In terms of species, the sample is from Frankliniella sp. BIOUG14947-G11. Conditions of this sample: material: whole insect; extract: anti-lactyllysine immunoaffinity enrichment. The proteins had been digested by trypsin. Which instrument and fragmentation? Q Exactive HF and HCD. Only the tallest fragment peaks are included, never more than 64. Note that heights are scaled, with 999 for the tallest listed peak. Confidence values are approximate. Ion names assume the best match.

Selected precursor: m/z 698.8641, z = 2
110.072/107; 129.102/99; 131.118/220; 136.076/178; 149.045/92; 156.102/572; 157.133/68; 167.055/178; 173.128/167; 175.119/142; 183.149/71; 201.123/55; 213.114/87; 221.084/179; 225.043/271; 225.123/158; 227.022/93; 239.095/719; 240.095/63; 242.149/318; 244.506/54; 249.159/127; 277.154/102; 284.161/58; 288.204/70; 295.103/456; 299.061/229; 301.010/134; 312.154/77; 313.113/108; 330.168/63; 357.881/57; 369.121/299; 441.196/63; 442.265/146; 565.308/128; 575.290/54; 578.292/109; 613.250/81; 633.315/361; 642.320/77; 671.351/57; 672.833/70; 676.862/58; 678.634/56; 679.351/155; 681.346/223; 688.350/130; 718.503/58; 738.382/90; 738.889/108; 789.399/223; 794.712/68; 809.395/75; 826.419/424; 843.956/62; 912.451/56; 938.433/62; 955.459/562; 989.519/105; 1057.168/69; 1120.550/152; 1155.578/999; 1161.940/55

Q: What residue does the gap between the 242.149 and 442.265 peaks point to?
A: The spacing comes out at 200.116. That corresponds to lysine (K) with lactylation, residue mass 200.116.

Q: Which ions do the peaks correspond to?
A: 1155.578: y8; 955.459: y7; 826.419: y6; 633.315: y9-H2O++; 242.149: b2; 136.076: immonium Y; 225.123: b2-NH3; 679.351: y5; 442.265: b3; 175.119: y1; 565.308: y4; 578.292: y8++; 642.320: y9++; 809.395: y6-NH3; 288.204: y2; 938.433: y7-NH3

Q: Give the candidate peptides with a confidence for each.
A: LQK(+72.02)EFNNYIR
Confidence: 90%
Other possibilities: -

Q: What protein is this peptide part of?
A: Myc box-dependent-interacting protein 1 isoform X1 (LOC113208848, A0A9C6X1S3, Frankliniella occidentalis), residues 74 to 83; it is shared, with other genes numbering 1.

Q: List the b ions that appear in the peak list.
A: b2 and b3.

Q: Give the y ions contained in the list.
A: y1, y2, y4, y5, y6, y7, y8 and y9.